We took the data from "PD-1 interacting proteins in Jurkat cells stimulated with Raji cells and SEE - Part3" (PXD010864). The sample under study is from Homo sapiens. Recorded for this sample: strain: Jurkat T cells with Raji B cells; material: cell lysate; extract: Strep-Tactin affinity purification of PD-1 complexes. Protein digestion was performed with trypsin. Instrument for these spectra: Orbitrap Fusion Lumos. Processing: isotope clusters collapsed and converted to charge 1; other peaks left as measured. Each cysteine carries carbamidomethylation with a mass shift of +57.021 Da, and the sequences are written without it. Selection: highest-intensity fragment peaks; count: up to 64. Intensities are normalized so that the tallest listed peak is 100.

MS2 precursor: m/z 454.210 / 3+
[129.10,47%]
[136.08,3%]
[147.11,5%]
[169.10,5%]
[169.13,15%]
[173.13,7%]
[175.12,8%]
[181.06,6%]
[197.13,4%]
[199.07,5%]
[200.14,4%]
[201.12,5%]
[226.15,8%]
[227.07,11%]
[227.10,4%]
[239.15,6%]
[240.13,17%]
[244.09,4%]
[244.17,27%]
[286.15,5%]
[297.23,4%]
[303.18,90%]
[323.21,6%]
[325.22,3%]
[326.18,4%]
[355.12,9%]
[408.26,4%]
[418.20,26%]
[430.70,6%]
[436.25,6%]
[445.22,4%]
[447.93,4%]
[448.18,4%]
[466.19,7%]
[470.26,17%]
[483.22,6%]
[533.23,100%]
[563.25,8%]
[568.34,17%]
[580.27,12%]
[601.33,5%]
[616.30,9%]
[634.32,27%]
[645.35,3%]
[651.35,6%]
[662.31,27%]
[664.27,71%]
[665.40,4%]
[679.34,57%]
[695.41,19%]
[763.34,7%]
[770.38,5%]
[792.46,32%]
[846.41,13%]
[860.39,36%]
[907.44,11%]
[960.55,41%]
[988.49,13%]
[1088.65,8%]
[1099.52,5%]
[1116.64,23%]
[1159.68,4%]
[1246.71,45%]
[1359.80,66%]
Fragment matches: 175.12 [y1], 303.18 [y2], 418.20 [y3], 533.23 [y4], 664.27 [y5], 763.34 [y6], 860.39 [y7], 430.70 [y7++], 988.49 [y8], 286.15 [y2-NH3], 1099.52 [y9-NH3], 227.07 [b2-H2O], 355.12 [b3-H2O], 483.22 [b4-H2O], 580.27 [b5-H2O], 679.34 [b6-H2O], 169.13 [int(PV-CO)], 197.13 [int(PV)], 226.15 [int(KP)], 244.09 [int(DQ)], 325.22 [int(KPV)]
Top hit: EDQKPVMDDQR (prob. 99%)
Modified residues: none | Chemical formula: C54H89N17O22S | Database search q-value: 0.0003 | Observed mass: 1359.608 Da | Order taken from the database: E1-Q3